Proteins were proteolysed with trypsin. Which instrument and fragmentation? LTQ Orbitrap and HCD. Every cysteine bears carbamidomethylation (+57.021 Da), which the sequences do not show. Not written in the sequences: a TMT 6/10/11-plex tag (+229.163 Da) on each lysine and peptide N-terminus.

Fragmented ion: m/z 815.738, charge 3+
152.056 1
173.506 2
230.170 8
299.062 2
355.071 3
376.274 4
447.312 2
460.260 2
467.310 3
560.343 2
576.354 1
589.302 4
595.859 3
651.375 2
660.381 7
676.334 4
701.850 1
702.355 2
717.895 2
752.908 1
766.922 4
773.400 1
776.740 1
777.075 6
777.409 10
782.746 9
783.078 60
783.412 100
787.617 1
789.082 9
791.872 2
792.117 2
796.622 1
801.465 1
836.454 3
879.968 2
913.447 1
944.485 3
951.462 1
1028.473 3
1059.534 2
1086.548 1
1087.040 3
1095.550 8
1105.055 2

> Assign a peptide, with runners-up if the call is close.
TEESPAS[Phospho]DEAGEKEAK
Confidence: 98%

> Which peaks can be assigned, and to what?
376.27 -> y(1) +K; 447.31 -> y(2) +A; 576.35 -> y(3) +E; 467.31 -> y(4)++ +K; 560.34 -> y(6)++ +GE; 595.86 -> y(7)++ +A; 660.38 -> y(8)++ +E; 717.90 -> y(9)++ +D; 460.26 -> b(2) +TE; 589.30 -> b(3) +E; 676.33 -> b(4) +S; 651.38 -> y(8)-H2O++; 836.45 -> y(12)-H3PO4++; 879.97 -> y(13)-H3PO4++; 944.49 -> y(14)-H3PO4++; 913.45 -> b(7)-H3PO4; 1028.47 -> b(8)-H3PO4; 783.08 -> p-H3PO4+++; 230.17 -> whole tag; 783.41 -> p-H3PO4+++ iso1

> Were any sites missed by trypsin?
It contains 1, located after K13.

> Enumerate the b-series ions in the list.
b2, b3 and b4.

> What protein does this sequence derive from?
Non-histone chromosomal protein HMG-14 (HMGN1, P05114), residues 83 to 98.